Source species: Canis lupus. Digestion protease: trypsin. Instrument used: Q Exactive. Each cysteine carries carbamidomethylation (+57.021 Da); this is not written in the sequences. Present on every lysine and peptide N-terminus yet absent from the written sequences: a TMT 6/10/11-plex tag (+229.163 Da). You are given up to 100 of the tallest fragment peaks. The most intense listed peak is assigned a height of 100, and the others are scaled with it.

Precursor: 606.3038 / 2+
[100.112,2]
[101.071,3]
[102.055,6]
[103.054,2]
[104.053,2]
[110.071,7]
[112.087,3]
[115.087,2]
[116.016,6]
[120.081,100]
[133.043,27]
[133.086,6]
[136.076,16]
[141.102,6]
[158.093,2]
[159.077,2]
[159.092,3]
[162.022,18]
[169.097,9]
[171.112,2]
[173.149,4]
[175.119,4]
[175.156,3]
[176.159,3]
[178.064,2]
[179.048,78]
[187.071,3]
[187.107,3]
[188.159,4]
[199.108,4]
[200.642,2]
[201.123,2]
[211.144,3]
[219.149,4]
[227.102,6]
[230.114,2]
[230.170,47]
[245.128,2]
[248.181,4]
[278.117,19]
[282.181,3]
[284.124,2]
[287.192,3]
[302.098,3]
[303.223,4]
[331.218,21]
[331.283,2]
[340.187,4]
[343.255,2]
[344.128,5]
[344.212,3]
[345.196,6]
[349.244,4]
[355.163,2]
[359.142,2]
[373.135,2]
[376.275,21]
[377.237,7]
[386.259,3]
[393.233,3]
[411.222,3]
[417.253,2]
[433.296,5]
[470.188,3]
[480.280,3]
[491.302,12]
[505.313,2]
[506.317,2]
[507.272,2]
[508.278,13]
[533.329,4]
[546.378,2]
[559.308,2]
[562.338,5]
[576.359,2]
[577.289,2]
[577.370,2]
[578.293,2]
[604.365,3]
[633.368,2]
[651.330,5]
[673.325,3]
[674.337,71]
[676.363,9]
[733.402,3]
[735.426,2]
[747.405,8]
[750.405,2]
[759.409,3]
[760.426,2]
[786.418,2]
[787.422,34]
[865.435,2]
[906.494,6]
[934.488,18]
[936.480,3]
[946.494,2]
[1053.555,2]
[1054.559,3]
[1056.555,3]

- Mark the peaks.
  * 120.08 = imm(F)
* 179.05 = y1
* 674.34 = b4
* 230.17 = intact tag
* 787.42 = b5
* 133.04 = imm(C(cam))
* 331.22 = b1
* 278.12 = y2
* 934.49 = b6
* 906.49 = a6
* 344.13 = internal PMD
* 303.22 = a1
* 104.05 = imm(M)
* 559.31 = b3

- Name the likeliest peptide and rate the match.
  TPMDIFVC
Posterior probability: 98%